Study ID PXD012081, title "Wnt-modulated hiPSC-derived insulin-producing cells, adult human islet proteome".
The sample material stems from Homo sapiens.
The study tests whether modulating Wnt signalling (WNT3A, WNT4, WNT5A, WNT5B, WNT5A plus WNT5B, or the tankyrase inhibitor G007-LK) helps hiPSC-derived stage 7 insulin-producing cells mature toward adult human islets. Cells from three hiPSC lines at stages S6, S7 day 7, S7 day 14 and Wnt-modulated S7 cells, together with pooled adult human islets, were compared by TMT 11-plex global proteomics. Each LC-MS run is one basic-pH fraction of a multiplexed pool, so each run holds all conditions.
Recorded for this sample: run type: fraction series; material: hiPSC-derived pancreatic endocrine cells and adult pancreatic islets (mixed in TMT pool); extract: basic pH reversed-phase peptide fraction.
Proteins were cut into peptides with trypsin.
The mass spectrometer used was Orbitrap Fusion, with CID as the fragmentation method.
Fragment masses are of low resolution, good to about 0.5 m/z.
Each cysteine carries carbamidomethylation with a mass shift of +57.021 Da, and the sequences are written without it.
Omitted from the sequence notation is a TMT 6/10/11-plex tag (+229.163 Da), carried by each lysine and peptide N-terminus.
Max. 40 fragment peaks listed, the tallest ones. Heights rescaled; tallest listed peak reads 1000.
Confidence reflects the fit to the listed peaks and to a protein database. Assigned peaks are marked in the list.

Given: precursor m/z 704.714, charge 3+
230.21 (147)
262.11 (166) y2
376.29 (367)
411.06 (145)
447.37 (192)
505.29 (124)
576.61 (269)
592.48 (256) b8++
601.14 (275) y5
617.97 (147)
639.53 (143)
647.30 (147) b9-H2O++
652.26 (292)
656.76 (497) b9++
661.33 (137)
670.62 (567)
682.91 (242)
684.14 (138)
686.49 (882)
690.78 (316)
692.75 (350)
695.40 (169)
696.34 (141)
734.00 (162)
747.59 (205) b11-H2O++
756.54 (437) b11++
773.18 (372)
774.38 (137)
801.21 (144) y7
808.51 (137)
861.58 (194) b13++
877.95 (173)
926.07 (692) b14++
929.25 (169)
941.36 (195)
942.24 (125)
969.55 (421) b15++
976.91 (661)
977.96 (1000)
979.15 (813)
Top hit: MCRPQPALQSLPLESR
Certainty: fairly confident, 90%
Mods: only the fixed ones; Matched intensity: 28%; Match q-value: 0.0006; Neutral mass: 2111.120 Da; Residues whose order the peaks leave open: M1-L8, S10-L11, P12-L13